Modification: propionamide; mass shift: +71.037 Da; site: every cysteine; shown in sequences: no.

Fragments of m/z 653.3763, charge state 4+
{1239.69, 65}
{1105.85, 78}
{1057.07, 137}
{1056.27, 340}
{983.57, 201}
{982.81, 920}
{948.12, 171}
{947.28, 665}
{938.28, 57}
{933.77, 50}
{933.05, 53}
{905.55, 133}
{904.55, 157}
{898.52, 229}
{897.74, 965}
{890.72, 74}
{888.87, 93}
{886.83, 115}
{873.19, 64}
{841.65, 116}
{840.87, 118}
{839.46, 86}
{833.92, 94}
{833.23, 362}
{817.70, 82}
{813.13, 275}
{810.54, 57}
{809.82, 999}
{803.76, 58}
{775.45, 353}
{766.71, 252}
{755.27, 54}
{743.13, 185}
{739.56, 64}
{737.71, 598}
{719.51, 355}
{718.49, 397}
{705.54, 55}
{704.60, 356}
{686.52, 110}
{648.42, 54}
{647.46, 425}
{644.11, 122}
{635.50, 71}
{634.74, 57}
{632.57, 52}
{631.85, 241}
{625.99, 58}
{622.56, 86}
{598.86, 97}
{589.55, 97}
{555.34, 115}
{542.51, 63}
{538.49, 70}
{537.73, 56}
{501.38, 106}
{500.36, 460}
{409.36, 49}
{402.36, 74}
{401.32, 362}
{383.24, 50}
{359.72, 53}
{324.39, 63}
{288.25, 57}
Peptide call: IAEAAVVGKPDEVKGESIVAFVILR (99%)
Elemental formula: C119H200N30O35
Intensity explained: 74%
Bond coverage: 15 of 24
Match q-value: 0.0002
Order not fixed by the main ion series: A5-V6, V7-K9, P10-K14, G15-S17
Fragment ions: y2 at 288.25, y5^2+ at 324.39, y6^2+ at 359.72, y3-H2O at 383.24, y3 at 401.32, y3 isotope at 402.36, y7^2+ at 409.36, y4 at 500.36, y4 isotope at 501.38, b6 at 555.34, b18^3+ at 598.86, y5 at 647.46, y5 isotope at 648.42, y19^3+ at 686.52, b14^2+ at 704.60, y6 at 718.49, b22^3+ at 737.71, y21^3+ at 743.13, y22^3+ at 766.71, b23^3+ at 775.45, y23^3+ at 809.82, b24^3+ at 813.13, y7 at 817.70, y24^3+ at 833.23, b9 at 839.46, b17^2+ at 840.87, y16^2+ at 886.83, b18^2+ at 897.74, b19^2+ at 947.28, b20^2+ at 982.81, b21^2+ at 1056.27, b22^2+ at 1105.85

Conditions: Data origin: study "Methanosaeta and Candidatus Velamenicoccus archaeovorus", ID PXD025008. Experimental condition: run type: fraction series; organism: Methanosaeta and Candidatus Velamenicoccus archaeovorus (enrichment culture); material: cells; medium: methanogenic medium with limonene as carbon source; extract: 10 000 S pellet (10kS cells); fraction: gel slice 04. Digested with trypsin. Fragmentation: CID; instrument: LTQ Orbitrap Velos. Fragment m/z values are accurate only to about 0.5.